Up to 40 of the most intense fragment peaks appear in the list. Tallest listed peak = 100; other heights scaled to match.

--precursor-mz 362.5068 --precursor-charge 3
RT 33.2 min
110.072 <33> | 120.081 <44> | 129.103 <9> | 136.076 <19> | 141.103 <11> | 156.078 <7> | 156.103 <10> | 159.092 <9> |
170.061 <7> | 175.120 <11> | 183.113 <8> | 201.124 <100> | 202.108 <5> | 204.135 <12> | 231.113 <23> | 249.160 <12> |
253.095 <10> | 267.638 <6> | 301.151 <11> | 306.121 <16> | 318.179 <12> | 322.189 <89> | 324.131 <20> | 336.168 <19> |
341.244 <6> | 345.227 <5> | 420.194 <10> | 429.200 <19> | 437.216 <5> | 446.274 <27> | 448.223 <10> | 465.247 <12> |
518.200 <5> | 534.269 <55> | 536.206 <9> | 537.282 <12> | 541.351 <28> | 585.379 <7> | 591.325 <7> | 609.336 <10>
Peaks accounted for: 175.12 (y1), 322.19 (y2), 437.22 (y3), 534.27 (y4), 267.64 (y4++), 336.17 (y5++), 429.20 (y7++), 420.19 (y3-NH3), 201.12 (a2), 253.10 (int. DH), 324.13 (int. ADH), 110.07 (immonium H), 120.08 (immonium F)
Candidate peptides:
1) DIADHPDFR - 99%
Modified residues: none
Formula: C47H68N14O16
Calculated monoisotopic mass: 1084.4938 Da
Precursor mass error: +4.4 ppm
Share of listed intensity explained: 58%
Bond coverage: 6 of 8
Source protein: (E3-independent) E2 ubiquitin-conjugating enzyme (UBE2O, Q9C0C9)
Residues: 644-652
Protein's organism: Homo sapiens
Neutral mass: 1084.499 Da
Order taken from the database: D1-I2, A3-D4

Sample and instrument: The sample originates from Homo sapiens. The experiment used HCD for fragmentation.